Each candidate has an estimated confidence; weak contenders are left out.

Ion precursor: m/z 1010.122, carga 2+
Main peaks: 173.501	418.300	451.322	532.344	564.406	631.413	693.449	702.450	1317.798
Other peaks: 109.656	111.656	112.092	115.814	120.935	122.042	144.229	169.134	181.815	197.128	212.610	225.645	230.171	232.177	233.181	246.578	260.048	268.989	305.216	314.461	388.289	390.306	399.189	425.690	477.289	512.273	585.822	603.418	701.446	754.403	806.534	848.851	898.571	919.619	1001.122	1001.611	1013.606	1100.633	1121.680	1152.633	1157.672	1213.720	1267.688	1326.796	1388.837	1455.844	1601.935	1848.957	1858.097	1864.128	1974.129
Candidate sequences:
#1 [TMTpro]-LNVAPVSDIIEIK[TMTpro] (confident)
Modified residues: a TMTpro tag on the N-terminus and a TMTpro tag on K13; Calculated monoisotopic mass: 2018.2273 Da
Peak annotations: 169.134: PV-CO internal | 197.128: PV internal | 305.216: whole tag | 390.306: a1 | 399.189: PVSD internal | 418.300: b1 | 451.322: y1 | 512.273: PVSDI internal | 532.344: b2 | 564.406: y2 | 603.418: a3 | 631.413: b3 | 693.449: y3 | 702.450: b4 | 806.534: y4 | 898.571: b6 | 919.619: y5 | 1001.122: parent-H2O(2+) | 1001.611: parent-NH3(2+) | 1100.633: b8 | 1121.680: y7 | 1213.720: b9 | 1317.798: y9 | 1326.796: b10 | 1388.837: y10 | 1455.844: b11

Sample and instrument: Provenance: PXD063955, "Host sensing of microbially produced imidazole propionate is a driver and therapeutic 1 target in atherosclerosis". The sample derives from Mus musculus. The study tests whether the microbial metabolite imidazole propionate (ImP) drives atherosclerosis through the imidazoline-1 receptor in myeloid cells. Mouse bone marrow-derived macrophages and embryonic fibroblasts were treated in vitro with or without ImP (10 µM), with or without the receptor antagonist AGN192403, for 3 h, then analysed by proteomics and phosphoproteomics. Digestion of the proteins employed trypsin. Spectra were acquired by HCD fragmentation; the instrument was Orbitrap Fusion.